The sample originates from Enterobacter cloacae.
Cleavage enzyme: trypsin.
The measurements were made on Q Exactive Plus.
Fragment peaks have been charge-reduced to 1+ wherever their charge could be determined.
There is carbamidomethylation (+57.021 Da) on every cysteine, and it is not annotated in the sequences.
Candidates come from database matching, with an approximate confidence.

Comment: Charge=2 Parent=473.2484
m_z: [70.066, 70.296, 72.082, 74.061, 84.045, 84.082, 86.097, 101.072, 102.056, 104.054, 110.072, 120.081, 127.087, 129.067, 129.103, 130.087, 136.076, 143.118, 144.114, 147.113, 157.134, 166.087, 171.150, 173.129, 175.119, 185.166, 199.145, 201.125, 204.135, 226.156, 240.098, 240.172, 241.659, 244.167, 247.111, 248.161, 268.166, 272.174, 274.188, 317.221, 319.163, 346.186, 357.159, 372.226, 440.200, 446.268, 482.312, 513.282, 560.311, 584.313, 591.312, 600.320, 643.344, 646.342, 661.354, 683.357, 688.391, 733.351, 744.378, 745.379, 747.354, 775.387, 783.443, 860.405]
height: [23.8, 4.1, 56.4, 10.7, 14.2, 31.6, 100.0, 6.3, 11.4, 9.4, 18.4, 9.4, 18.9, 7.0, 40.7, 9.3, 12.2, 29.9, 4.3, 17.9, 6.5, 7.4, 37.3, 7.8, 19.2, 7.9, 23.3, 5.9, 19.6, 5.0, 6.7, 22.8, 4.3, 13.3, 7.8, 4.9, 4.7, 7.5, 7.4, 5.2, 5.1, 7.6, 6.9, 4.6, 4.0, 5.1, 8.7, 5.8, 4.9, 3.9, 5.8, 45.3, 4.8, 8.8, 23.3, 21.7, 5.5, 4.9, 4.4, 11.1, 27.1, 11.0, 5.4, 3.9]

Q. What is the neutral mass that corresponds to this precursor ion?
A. From (m/z − 1.00728) × 2 we get 944.482 Da.

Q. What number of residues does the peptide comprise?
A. The peptide has 9 residues.

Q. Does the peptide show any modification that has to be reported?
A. Yes. Modification entry: oxidation on M3.

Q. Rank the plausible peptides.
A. VVM[+15.9949]PMGAPK
Confidence: very strong, 99%

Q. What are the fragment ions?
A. immonium P 70.066, immonium V 72.082, immonium K-NH3 84.082, immonium M 104.054, y1-H2O 129.103, y1-NH3 130.087, y1 147.113, a2 171.150, b2 199.145, y2-H2O 226.156, y2 244.167, internal PMGA 357.159, y4 372.226, y6 600.320, y7-CH4SO 683.357, y7 747.354

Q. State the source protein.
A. L-threonine dehydratase catabolic TdcB (tdcB, A0A427KR80), residues 103 to 111; the same sequence is also encoded elsewhere (other genes: 6).

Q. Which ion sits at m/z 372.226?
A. What appears at m/z 372.226 is y4, namely the last 4 residues (GAPK), charge 1+.

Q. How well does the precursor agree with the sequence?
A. -0.1 ppm, based on a calculated m/z of 473.2484.